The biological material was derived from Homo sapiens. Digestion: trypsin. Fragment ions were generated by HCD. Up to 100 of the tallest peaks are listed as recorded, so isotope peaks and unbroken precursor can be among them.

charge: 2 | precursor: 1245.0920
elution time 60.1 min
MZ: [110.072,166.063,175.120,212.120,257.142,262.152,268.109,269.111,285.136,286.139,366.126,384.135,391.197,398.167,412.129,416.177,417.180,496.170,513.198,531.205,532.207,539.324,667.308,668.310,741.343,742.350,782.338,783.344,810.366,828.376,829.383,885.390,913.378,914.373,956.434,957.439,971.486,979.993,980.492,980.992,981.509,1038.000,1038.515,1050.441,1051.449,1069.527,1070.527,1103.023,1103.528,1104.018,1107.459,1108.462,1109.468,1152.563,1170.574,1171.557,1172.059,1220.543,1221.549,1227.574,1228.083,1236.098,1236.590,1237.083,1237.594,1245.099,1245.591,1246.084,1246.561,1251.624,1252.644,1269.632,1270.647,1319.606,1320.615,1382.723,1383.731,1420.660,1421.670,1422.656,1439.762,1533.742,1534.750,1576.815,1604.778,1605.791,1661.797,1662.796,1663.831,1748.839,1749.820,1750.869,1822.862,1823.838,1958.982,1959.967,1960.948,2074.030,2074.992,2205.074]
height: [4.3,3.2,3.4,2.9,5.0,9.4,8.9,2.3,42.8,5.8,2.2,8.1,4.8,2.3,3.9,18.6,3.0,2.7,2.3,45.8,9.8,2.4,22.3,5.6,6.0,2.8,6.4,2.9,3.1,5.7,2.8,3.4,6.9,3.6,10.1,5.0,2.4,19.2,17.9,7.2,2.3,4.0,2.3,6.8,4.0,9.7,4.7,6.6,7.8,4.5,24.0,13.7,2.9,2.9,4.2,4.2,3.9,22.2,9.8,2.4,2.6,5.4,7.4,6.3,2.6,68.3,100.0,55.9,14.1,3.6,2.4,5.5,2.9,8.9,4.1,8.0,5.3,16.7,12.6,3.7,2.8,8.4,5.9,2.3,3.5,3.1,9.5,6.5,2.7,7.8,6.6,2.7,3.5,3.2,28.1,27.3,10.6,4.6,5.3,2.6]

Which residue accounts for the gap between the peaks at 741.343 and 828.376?
The spacing comes out at 87.033. That corresponds to serine (S), residue mass 87.032.

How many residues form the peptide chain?
The peptide is 22 residues long.

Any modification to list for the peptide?
The answer is no.

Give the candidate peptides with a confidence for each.
FHMDPLSGAITVIGHMDFEESR
Conf.: near certain, 99%

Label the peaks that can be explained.
- precursor 2+ 13C, 1245.591
- precursor 2+, 1245.099
- precursor 2+ 13C2, 1246.084
- b4, 531.205
- b2, 285.136
- y18, 1958.982
- y9, 1107.459
- y5, 667.308
- y10, 1220.543
- y18 2+, 979.993
- b3, 416.177
- y18 2+ 13C, 980.492
- y12, 1420.660
- y9 13C, 1108.462
- y12 13C, 1421.670
- b9, 956.434
- b4 13C, 532.207
- y10 13C, 1221.549
- b10, 1069.527
- y15, 1661.797
- y2, 262.152
- y11, 1319.606
- y13, 1533.742
- HMD internal, 384.135
- b13, 1382.723
- y20 2+ 13C, 1103.528
- y16, 1748.839
- precursor-H2O 2+ 13C, 1236.590
- y18 2+ 13C2, 980.992
- y7, 913.378
- y8, 1050.441
- y20 2+, 1103.023
- y15 13C, 1662.796
- y6, 782.338
- precursor-H2O 2+ 13C2, 1237.083
- b6, 741.343
- y13 13C, 1534.750
- b2 13C, 286.139
- b7, 828.376
- y5 13C, 668.310
- b12, 1269.632
- precursor-H2O 2+, 1236.098
- b13 13C, 1383.731
- a2, 257.142
- b9 13C, 957.439
- y3, 391.197
- b10 13C, 1070.527
- Imm-H, 110.072
- b11, 1170.574
- y21 2+, 1171.557
- y11 13C, 1320.615
- y8 13C, 1051.449
- y21 2+ 13C, 1172.059
- b12-H2O, 1251.624
- b17, 1822.862
- y14, 1604.778
- y1, 175.120
- b8, 885.390
- b7-H2O, 810.366
- y14 13C, 1605.791
- b3 13C, 417.180
- y9 13C2, 1109.468
- y6 13C, 783.344
- b11-H2O, 1152.563
- b6 13C, 742.350
- b7 13C, 829.383
- precursor-H2O 2+ 13C3, 1237.594
- PLSGAI internal, 539.324
- y18-NH3 2+, 971.486
- b3-H2O, 398.167
- b15, 1576.815
- b4-H2O, 513.198
- HM internal, 269.111

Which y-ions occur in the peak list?
y1, y2, y3, y5, y6, y7, y8, y9, y10, y11, y12, y13, y14, y15, y16, y18, y20 and y21.

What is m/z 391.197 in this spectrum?
It is y3 at m/z 391.197: the last 3 residues (ESR), charge 1+.